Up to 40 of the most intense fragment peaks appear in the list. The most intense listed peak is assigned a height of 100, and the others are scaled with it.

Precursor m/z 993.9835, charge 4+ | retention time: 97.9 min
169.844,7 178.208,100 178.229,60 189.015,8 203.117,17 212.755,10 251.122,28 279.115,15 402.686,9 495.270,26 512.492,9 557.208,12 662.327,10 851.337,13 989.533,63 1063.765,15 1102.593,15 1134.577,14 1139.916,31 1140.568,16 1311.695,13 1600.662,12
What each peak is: y8 (989.533), y8 2+ (495.270), b2 (279.115), b4 (557.208), a2 (251.122)
Putative peptide: FMYDPQTDQNIK(gg)INDRFEFPEQLPLDEFLQK
Chance of being right: 60%

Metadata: The specimen is from Homo sapiens. Recorded for this sample: strain: HEK293T; material: cells; genotype: mysterin RING finger and ATPase mutant (H4014N/K2426A/K2775A) overexpression; extract: K-ε-GG ubiquitin remnant peptide enrichment. Proteins were cut into peptides with trypsin. Run on Orbitrap Fusion Lumos, fragmented with HCD.